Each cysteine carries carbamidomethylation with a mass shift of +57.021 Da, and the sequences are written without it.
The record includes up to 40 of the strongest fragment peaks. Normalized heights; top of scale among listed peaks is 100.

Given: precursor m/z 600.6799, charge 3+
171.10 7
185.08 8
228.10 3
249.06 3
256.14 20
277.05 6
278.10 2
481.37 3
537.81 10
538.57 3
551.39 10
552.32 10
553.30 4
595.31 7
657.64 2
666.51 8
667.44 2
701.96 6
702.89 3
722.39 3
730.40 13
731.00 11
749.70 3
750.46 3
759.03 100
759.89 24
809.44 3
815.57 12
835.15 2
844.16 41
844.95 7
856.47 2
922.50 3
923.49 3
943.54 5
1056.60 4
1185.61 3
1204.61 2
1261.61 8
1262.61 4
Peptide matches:
* LGIGGAQELSLR[Label:13C(6)15N(4)]PLEAR[Label:13C(6)15N(4)] | 99%
Modified residues: a heavy SILAC label on R12 and a heavy SILAC label on R17 | Elemental formula: C65[13C]12H134N16[15N]8O24 | Explained intensity: 66% | Bonds covered: 10 of 16 | Protein's organism: Homo sapiens | Measured neutral mass: 1799.018 Da
Peak assignments: b2 (171.10), y1 (185.08), y2 (256.14), y9(2+) (537.81), y5 (595.31), y11(2+) (666.51), y12(2+) (701.96), y13(2+) (730.40), y14(2+) (759.03), y15(2+) (815.57), y16(2+) (844.16), y7-18 (856.47), y8-18 (943.54), y9-18 (1056.60), y10-18 (1185.61)

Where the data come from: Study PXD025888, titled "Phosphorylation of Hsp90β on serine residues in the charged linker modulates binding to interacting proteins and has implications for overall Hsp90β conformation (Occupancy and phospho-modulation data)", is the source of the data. The sample analysed here came from Homo sapiens. The instrument used was Orbitrap Fusion. Low-resolution MS/MS; allow 0.5 m/z on fragment masses.